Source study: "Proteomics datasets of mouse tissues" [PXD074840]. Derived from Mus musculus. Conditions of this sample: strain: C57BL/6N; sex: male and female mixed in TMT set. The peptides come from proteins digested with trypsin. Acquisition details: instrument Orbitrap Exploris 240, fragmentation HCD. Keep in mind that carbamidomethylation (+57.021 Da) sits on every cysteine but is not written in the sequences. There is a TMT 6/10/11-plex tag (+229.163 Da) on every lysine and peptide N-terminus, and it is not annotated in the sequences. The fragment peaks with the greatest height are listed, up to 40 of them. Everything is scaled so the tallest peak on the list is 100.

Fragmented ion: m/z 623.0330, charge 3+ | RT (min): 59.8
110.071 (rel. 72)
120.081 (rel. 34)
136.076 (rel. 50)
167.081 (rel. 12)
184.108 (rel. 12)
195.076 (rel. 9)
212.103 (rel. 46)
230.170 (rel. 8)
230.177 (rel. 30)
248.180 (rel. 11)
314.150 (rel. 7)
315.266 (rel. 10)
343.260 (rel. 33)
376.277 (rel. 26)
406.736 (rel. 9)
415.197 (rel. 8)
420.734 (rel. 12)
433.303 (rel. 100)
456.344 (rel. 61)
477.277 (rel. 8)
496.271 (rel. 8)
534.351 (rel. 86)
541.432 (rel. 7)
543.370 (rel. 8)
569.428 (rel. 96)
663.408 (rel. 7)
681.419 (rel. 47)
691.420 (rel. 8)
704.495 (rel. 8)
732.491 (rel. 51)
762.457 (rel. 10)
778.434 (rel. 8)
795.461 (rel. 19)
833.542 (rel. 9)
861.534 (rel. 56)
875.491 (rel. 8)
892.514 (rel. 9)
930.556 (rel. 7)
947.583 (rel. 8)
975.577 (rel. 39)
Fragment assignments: [(376.277, "y1+"), (433.303, "y2+"), (534.351, "y3+"), (681.419, "y4+"), (795.461, "y5+"), (892.514, "y6+"), (343.260, "b1+"), (456.344, "b2+"), (569.428, "b3+"), (732.491, "b4+"), (861.534, "b5+"), (975.577, "b6+"), (663.408, "y4-H2O+"), (778.434, "y5-NH3+"), (875.491, "y6-NH3+"), (315.266, "a1+"), (541.432, "a3+"), (704.495, "a4+"), (833.542, "a5+"), (947.583, "a6+"), (184.108, "internal NP-CO"), (212.103, "internal NP"), (120.081, "imm(F)"), (136.076, "imm(Y)"), (230.170, "cleaved tag")]
Sequence: IILYENPNFTGK [0.90]
Molecular formula: C82[13C]8H141N17[15N]2O23; Theoretical neutral mass: 1866.0657 Da; Precursor mass error: +6.1 ppm; Share of listed intensity explained: 79%; Backbone bonds with an ion: 11 of 11; From protein: Beta-crystallin B2 (Crybb2, P62696); Residues: 109-120; Precursor neutral mass: 1866.077 Da; Order taken from the database: none